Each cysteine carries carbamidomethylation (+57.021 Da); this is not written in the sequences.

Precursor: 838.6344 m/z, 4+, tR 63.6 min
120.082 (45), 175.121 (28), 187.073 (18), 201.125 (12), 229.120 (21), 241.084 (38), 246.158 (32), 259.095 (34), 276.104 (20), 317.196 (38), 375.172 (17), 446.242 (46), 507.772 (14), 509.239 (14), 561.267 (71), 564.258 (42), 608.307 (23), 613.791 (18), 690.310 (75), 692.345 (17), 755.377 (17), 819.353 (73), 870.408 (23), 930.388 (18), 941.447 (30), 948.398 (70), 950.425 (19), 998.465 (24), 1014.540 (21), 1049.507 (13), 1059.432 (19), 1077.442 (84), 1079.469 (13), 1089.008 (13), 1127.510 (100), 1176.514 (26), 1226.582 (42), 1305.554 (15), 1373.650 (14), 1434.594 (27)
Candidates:
1) LEHEVFDAGEVFGIM(+15.99)QVEEVEEEEDEAAR, 99%
Molecular formula: C143H215N35O56S
Theoretical neutral mass: 3350.4773 Da
Error: +9.3 ppm
Explained intensity: 91%
Bonds covered: 21 of 28
Protein match: Tubulin--tyrosine ligase-like protein 12 (TTLL12, Q14166)
Precursor neutral mass: 3350.508 Da
Order taken from the database: L1-E4, G13-V17
Peaks accounted for: 120.082 is imm F, 175.121 is y(1), 187.073 is internal-DA, 201.125 is internal-EV-CO, 229.120 is internal-EV, 241.084 is internal-EE-H2O, 246.158 is y(2), 259.095 is internal-EE, 276.104 is internal-M(+15.99)Q, 317.196 is y(3), 375.172 is internal-M(+15.99)QV, 446.242 is y(4), 509.239 is b(4), 561.267 is y(5), 564.258 is b(10)²⁺, 608.307 is b(5), 613.791 is b(11)²⁺, 690.310 is y(6), 755.377 is b(6), 819.353 is y(7), 870.408 is b(7), 930.388 is y(8)-H2O, 941.447 is b(8), 948.398 is y(8), 998.465 is b(9), 1059.432 is y(9)-H2O, 1077.442 is y(9), 1127.510 is b(10), 1176.514 is y(10), 1226.582 is b(11), 1305.554 is y(11), 1373.650 is b(12), 1434.594 is y(12)

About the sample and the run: Derived from Homo sapiens. Digest: trypsin. Fragmentation = HCD.